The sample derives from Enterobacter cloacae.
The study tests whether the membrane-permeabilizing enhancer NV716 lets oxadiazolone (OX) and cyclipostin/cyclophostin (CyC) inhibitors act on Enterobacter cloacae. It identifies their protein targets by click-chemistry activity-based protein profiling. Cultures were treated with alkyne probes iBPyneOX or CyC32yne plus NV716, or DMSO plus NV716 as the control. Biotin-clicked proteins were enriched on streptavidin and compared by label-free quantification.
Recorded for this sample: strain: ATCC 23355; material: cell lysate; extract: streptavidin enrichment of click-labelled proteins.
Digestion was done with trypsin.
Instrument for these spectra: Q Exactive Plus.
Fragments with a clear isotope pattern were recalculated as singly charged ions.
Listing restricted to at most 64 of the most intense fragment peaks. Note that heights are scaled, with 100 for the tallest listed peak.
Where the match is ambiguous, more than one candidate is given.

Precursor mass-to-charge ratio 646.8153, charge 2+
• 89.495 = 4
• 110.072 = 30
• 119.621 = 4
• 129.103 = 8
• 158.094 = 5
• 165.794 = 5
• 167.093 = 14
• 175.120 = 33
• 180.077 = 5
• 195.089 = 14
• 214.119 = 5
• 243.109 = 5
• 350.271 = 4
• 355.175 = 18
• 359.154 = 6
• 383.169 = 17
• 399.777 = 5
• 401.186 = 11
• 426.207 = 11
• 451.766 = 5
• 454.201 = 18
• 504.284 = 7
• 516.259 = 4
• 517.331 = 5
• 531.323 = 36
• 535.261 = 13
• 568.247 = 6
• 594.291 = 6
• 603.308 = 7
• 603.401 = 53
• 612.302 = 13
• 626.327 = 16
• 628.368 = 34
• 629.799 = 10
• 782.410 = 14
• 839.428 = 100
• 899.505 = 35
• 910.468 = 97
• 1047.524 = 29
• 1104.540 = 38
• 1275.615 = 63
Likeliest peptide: STGHAGGIHNWR
Probability correct: 0.99
Next best: n/a
PTMs: none
Molecular formula: C55H81N21O16
Monoisotopic mass: 1291.6170 Da
Mass error: -0.7 ppm
Explained intensity: 56%
Bond coverage: 9 of 11
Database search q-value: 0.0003
Neutral mass: 1291.616 Da
Residues whose order the peaks leave open: H9-W11
Peak assignments:
- 110.072: imm(H)
- 158.094: y1-NH3
- 167.093: GH-CO internal
- 175.120: y1
- 195.089: GH internal
- 355.175: a4
- 383.169: b4
- 454.201: b5
- 568.247: b7
- 594.291: y11-H2O++
- 603.308: y11++
- 612.302: y4
- 782.410: y6
- 839.428: y7
- 910.468: y8
- 1047.524: y9
- 1104.540: y10